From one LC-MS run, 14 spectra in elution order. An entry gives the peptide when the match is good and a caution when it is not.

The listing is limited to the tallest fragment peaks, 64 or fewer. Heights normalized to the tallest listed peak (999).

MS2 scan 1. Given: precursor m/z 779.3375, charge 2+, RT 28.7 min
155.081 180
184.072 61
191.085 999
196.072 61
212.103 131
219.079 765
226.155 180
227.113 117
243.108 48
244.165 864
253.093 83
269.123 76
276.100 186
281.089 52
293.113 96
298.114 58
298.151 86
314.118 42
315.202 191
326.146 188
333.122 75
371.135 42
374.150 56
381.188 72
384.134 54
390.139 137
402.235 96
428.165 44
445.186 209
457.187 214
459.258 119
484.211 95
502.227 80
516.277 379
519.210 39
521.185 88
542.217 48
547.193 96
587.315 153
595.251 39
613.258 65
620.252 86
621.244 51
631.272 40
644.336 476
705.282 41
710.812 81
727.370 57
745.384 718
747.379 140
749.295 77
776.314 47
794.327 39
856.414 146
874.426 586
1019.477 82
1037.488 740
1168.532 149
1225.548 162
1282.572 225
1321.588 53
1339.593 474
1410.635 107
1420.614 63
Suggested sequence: M(ox)AGGGMYETGAGGSAPK, secure, 99%
Peak identities: 244.17 = y2, 315.20 = y3, 402.24 = y4, 459.26 = y5, 516.28 = y6, 587.32 = y7, 644.34 = y8, 745.38 = y9, 874.43 = y10, 1037.49 = y11, 1168.53 = y12, 1225.55 = y13, 1282.57 = y14, 1339.59 = y15, 1410.64 = y16, 219.08 = b2, 276.10 = b3, 333.12 = b4, 521.19 = b6, 226.16 = y2-H2O, 727.37 = y9-H2O, 856.41 = y10-H2O, 1019.48 = y11-H2O, 1321.59 = y15-H2O, 155.08 = b2-CH4SO, 212.10 = b3-CH4SO, 269.12 = b4-CH4SO, 326.15 = b5-CH4SO, 457.19 = b6-CH4SO, 620.25 = b7-CH4SO, 749.30 = b8-CH4SO, 191.09 = a2, 243.11 = AGGG internal, 293.11 = YE internal

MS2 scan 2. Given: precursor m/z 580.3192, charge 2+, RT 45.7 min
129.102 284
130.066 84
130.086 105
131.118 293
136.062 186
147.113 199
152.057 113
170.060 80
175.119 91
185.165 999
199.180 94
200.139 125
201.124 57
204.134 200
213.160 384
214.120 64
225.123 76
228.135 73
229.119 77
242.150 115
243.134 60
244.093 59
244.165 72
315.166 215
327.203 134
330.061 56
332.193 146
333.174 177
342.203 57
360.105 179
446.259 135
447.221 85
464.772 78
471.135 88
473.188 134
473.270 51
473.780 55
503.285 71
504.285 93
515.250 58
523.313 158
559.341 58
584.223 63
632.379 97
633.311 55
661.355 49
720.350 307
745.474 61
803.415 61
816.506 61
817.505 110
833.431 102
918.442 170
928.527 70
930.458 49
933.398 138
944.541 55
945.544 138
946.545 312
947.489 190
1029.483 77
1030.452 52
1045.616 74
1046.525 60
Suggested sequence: IVNISSVN(deam)GQK, secure, 98%
Peak identities: 147.11 = y1, 332.19 = y3, 447.22 = y4, 720.35 = y7, 833.43 = y8, 947.49 = y9, 213.16 = b2, 327.20 = b3, 129.10 = y1-H2O, 130.09 = y1-NH3, 315.17 = y3-NH3, 930.46 = y9-NH3, 185.17 = a2

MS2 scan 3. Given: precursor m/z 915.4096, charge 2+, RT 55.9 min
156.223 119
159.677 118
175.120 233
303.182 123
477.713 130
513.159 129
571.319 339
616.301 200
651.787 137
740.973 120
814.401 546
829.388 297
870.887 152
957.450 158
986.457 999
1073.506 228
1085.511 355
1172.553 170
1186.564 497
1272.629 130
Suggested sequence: EGDNDLTVGN(deam)GGEPIGER, probable, 90%
Peak identities: 175.12 = y1, 571.32 = y5, 814.40 = y8, 986.46 = y10, 1085.51 = y11, 1186.56 = y12, 513.16 = b5-H2O

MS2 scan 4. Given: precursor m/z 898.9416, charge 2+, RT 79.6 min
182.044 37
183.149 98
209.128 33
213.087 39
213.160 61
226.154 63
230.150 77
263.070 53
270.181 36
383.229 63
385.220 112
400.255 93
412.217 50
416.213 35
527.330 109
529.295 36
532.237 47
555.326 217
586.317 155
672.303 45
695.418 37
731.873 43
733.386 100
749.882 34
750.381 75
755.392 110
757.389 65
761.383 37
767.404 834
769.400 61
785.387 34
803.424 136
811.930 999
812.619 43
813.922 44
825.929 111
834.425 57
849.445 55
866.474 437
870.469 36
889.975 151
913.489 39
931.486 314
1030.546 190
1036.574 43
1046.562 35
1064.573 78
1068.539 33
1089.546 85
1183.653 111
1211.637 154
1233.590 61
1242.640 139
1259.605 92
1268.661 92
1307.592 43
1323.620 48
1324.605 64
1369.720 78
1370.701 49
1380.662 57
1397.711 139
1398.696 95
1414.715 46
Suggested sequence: no confident match

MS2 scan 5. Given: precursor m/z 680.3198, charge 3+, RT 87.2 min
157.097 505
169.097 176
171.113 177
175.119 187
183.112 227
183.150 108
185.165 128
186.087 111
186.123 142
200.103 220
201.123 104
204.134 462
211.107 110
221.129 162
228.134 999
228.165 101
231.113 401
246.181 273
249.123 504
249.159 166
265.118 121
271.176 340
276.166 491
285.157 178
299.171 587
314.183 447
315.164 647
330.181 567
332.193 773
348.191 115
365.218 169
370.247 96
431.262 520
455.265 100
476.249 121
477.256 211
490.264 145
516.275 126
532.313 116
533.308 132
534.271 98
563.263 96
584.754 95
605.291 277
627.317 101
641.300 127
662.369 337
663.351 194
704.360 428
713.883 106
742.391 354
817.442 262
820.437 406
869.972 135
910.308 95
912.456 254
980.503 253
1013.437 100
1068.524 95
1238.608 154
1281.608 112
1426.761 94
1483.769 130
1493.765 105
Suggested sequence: LNDDGSDGGGGIYIVDVDTR picked at isotope +1, probable, 90%
Peak identities: 175.12 = y1, 276.17 = y2, 490.26 = y4, 605.29 = y5, 704.36 = y6, 817.44 = y7, 980.50 = y8, 228.13 = b2, 211.11 = b2-NH3, 315.16 = a3, 285.16 = GGGI internal

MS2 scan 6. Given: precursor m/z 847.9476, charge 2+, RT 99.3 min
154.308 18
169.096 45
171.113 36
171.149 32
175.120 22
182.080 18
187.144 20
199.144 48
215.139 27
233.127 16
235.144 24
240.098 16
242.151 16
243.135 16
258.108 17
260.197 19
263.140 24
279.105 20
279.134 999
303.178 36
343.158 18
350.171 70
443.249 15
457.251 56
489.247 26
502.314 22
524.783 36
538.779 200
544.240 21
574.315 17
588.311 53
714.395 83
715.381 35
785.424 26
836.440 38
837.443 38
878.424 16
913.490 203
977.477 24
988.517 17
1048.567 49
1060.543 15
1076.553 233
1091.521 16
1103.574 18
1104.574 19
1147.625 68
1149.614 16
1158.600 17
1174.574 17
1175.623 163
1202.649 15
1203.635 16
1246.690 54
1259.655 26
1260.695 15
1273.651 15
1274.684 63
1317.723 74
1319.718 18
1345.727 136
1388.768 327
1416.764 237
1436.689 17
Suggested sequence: VVFRPDAQYVVAAPY, secure, 99%
Peak identities: 182.08 = y1, 279.13 = y2, 350.17 = y3, 199.14 = b2, 502.31 = b4, 714.40 = b6, 785.42 = b7, 913.49 = b8, 457.25 = b8²⁺, 1076.55 = b9, 538.78 = b9²⁺, 1175.62 = b10, 588.31 = b10²⁺, 1274.68 = b11, 1345.73 = b12, 1416.76 = b13, 1158.60 = b10-NH3, 171.15 = a2, 1147.63 = a10, 1246.69 = a11, 1388.77 = a13, 169.10 = AP internal, 171.11 = VA internal, 235.14 = YV-CO internal, 242.15 = VAA internal, 263.14 = YV internal

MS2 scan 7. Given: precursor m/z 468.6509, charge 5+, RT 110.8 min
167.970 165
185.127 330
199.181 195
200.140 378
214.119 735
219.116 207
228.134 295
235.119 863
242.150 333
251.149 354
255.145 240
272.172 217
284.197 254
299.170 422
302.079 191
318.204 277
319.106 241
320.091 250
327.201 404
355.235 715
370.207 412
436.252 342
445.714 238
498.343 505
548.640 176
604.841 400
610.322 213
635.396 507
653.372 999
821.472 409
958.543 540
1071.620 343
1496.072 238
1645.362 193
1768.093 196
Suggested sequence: VNLAAFGN(deam)M(ox)VPHLHWHIIPR, probable, 90%
Peak identities: 272.17 = y2, 498.34 = y4, 635.40 = y5, 318.20 = y5²⁺, 821.47 = y6, 958.54 = y7, 1071.62 = y8, 604.84 = y9²⁺, 653.37 = y10²⁺, 214.12 = b2, 327.20 = b3, 255.15 = y2-NH3, 185.13 = LA internal, 200.14 = NL-CO internal, 228.13 = NL internal, 235.12 = PH internal, 251.15 = HL internal, 299.17 = NLA internal, 320.09 = GN(deam)M(ox) internal, 370.21 = NLAA internal

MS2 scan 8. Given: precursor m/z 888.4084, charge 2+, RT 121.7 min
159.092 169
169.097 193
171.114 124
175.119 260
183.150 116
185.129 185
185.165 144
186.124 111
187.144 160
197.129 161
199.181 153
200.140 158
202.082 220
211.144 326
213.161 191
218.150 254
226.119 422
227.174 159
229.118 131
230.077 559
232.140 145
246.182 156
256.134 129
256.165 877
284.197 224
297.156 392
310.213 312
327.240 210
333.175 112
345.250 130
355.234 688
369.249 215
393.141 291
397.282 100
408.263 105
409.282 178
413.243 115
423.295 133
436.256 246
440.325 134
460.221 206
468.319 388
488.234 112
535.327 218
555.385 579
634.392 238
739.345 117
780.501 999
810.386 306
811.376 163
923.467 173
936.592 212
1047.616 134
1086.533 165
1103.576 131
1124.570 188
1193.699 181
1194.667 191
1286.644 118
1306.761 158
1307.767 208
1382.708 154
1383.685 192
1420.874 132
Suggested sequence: NDYPAQYIAC(cam)VFDAK picked at isotope +1, probable, 90%
Peak identities: 218.15 = y2, 333.18 = y3, 739.35 = y6, 810.39 = y7, 923.47 = y8, 1086.53 = y9, 230.08 = b2, 393.14 = b3, 200.14 = y2-H2O, 202.08 = a2

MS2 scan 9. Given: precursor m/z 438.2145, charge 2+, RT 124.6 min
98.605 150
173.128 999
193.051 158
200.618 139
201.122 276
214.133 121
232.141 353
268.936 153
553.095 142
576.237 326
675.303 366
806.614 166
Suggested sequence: TVVGDGDGR, favoured, 80%; something else, outside chance, 20%
Peak identities: 232.14 = y2, 576.24 = y6, 675.30 = y7, 201.12 = b2, 173.13 = a2

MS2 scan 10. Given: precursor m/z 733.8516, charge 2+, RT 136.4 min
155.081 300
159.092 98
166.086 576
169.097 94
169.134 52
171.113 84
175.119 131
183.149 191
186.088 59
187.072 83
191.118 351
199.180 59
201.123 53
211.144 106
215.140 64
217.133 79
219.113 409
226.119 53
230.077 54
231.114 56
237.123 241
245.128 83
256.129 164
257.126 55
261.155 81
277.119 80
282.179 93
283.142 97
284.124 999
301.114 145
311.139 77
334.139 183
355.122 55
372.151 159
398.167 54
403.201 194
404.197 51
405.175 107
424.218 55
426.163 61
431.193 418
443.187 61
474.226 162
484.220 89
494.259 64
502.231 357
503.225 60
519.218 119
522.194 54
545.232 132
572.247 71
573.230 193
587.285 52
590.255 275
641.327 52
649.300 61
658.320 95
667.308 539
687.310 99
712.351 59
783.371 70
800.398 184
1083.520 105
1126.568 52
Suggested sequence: AFADNAPIPGEFAF, secure, 99%
Peak identities: 166.09 = y1, 237.12 = y2, 667.31 = y6, 219.11 = b2, 405.18 = b4, 519.22 = b5, 590.26 = b6, 687.31 = b7, 800.40 = b8, 1083.52 = b11, 649.30 = y6-H2O, 572.25 = b6-H2O, 573.23 = b6-NH3, 783.37 = b8-NH3, 191.12 = a2, 282.18 = API internal, 283.14 = NAP internal, 284.12 = PGE internal, 301.11 = ADN internal, 334.14 = FAD internal, 372.15 = ADNA internal, 398.17 = DNAP internal, 431.19 = PGEF internal, 494.26 = PIPGE internal, 502.23 = PGEFA internal, 641.33 = PIPGEF internal

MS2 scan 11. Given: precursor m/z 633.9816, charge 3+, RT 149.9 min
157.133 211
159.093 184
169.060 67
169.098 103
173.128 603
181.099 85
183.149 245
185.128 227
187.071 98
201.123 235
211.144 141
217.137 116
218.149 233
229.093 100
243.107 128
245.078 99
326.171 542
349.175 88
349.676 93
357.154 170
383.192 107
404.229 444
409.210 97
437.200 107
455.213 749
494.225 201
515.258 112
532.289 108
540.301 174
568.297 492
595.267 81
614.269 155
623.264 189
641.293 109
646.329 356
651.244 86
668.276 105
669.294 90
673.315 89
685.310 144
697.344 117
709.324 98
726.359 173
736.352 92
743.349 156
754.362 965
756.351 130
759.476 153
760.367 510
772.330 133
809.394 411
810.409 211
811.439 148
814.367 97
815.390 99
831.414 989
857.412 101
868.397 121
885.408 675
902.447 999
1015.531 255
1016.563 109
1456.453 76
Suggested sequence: PLDEIEGMLAANNQWAK, secure, 99%
Peak identities: 218.15 = y2, 404.23 = y3, 532.29 = y4, 646.33 = y5, 760.37 = y6, 831.41 = y7, 902.45 = y8, 1015.53 = y9, 211.14 = b2, 326.17 = b3, 455.21 = b4, 568.30 = b5, 697.34 = b6, 754.36 = b7, 885.41 = b8, 201.12 = y2-NH3, 515.26 = y4-NH3, 743.35 = y6-NH3, 437.20 = b4-H2O, 736.35 = b7-H2O, 183.15 = a2, 540.30 = a5, 857.41 = a8, 157.13 = LA-CO internal, 169.06 = EG-H2O internal, 185.13 = LA internal, 187.07 = EG internal, 229.09 = NN internal, 243.11 = NQ internal, 245.08 = DE internal, 357.15 = NNQ internal, 159.09 = W immonium

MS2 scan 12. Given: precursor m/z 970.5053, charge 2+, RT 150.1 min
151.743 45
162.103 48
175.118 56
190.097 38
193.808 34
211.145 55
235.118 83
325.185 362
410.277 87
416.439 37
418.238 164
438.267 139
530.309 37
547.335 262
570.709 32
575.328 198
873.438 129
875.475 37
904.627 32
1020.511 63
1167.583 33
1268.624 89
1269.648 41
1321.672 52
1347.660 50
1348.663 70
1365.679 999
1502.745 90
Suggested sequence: PLNLHPTFFPVSGDTAAR, secure, 99%
Peak identities: 175.12 = y1, 418.24 = y4, 873.44 = y9, 1020.51 = y10, 1167.58 = y11, 1268.62 = y12, 1365.68 = y13, 1502.75 = y14, 211.15 = b2, 325.19 = b3, 438.27 = b4, 575.33 = b5, 1347.66 = y13-H2O, 1348.66 = y13-NH3, 410.28 = a4, 547.34 = a5, 235.12 = HP internal

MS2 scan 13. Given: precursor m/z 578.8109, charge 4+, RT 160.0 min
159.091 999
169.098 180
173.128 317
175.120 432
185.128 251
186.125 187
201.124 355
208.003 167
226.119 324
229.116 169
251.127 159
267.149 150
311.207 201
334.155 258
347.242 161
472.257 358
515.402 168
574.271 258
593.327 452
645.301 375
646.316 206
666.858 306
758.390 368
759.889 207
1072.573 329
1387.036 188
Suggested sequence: GPALLQDVWFLEK(cam)LAHFDR, favoured, 75%; something else, outside chance, 25%
Peak identities: 175.12 = y1, 574.27 = y4, 645.30 = y5, 758.39 = y6, 472.26 = y7²⁺, 1072.57 = y8, 593.33 = y9²⁺, 666.86 = y10²⁺, 759.89 = y11²⁺, 226.12 = b3, 169.10 = PA internal, 185.13 = AL internal, 334.16 = WF internal, 159.09 = W immonium

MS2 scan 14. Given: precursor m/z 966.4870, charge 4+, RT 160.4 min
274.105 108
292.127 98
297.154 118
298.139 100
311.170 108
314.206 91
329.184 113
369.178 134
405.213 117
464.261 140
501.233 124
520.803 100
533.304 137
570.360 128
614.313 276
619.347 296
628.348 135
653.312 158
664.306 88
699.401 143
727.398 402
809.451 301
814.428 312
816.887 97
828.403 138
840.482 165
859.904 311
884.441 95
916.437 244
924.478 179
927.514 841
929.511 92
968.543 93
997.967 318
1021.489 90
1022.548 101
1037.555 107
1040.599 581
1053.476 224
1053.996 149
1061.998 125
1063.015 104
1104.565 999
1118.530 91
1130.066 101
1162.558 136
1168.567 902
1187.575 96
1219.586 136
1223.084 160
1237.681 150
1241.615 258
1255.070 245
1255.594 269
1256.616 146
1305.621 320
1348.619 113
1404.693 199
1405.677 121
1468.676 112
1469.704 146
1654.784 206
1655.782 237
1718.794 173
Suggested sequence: TVIKQEDLIQSVADSLQYISYYHPM(ox)DYITSLGR, probable, 95%
Peak identities: 533.30 = y5, 809.45 = y7, 924.48 = y8, 1168.57 = y10, 1305.62 = y11, 653.31 = y11²⁺, 1468.68 = y12, 1718.79 = y14, 859.90 = y14²⁺, 916.44 = y15²⁺, 997.97 = y16²⁺, 1062.00 = y17²⁺, 1118.53 = y18²⁺, 314.21 = b3, 570.36 = b5, 699.40 = b6, 814.43 = b7, 927.51 = b8, 464.26 = b8²⁺, 1040.60 = b9, 520.80 = b9²⁺, 628.35 = b11²⁺, 1104.57 = y10-CH4SO, 1404.69 = y12-CH4SO, 1654.78 = y14-CH4SO, 884.44 = y15-CH4SO²⁺, 1053.48 = y17-NH3²⁺, 1237.68 = b11-H2O, 619.35 = b11-H2O²⁺, 274.11 = ADS internal, 292.13 = QY internal, 311.17 = IQS-H2O internal, 329.18 = IQS internal, 405.21 = LQY internal, 501.23 = KQED internal, 1655.78 = y14-CH4SO iso1

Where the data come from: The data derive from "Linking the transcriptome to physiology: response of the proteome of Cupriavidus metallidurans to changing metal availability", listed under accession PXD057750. Sample species: Cupriavidus metallidurans CH34. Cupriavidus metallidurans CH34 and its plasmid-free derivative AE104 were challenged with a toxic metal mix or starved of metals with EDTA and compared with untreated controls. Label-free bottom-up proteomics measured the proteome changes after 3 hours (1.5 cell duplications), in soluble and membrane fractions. Conditions of this sample: medium: Tris-buffered mineral salt medium with sodium gluconate. The protease used was trypsin. The peptide ions were fragmented by HCD; the mass spectrometer was Orbitrap Exploris 480.